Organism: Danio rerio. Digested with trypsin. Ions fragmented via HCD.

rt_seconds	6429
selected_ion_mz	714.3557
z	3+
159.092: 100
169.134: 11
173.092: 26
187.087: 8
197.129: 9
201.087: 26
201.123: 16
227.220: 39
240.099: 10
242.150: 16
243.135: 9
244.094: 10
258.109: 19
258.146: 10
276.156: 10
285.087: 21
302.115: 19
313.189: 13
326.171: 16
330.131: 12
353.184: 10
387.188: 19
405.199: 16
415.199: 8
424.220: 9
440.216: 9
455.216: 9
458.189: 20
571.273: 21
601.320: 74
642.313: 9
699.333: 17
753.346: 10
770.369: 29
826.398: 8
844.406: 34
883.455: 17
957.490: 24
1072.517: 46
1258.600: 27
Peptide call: AEEQLQALWDLENPVEEK 99%
Molecular formula: C94H145N23O34
Mass error: +6.0 ppm
Share of listed intensity explained: 86%
Cleavages seen: 13 of 17
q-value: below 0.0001
Organism: Danio rerio
Order not fixed by the main ion series: A1-E2, E12-N13, P14-V15, E17-K18
What each peak is: W immonium 159.092, internal PV-28 169.134, a2 173.092, internal PV 197.129, b2 201.087, internal EQ-18 240.099, internal QL 242.150, internal LE 243.135, internal EN 244.094, internal EQ 258.109, y2-18 258.146, y2 276.156, internal WD 302.115, internal LQA 313.189, internal PVE 326.171, b3 330.131, y3-18 387.188, y3 405.199, internal LWD 415.199, internal ENPV 440.216, internal PVEE 455.216, b4 458.189, b5 571.273, y5 601.320, b6 699.333, b7-17 753.346, b7 770.369, y7-18 826.398, y7 844.406, b8 883.455, y8 957.490, y9 1072.517, y10 1258.600